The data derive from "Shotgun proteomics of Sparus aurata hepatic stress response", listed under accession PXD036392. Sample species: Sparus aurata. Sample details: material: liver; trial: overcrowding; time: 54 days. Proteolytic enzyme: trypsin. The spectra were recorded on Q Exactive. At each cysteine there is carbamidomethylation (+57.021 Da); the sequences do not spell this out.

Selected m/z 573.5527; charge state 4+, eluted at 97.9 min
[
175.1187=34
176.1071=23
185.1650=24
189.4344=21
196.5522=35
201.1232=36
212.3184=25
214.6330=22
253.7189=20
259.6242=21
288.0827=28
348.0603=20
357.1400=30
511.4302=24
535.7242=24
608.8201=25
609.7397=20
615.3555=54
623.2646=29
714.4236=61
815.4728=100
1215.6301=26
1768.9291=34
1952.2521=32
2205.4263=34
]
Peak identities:
175.1187,y1+
615.3555,y5+
714.4236,y6+
815.4728,y7+
1215.6301,y11+
623.2646,b6+
288.0827,int GDD
Peptide matches:
1. FTASTDIQIVGDDLTVTNPKR [high]
Mods: none | Formula: C99H163N27O35 | Theoretical neutral mass: 2290.1805 Da | Error: +0.5 ppm | Intensity explained: 41% | Backbone bonds with an ion: 6 of 20 | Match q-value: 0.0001 | Protein match: Beta-enolase (ENO3, A0A671TZ14) | Organism: Sparus aurata | Residues the ladder does not order: F1-D6, I7-V10, G11-L14, T17-K20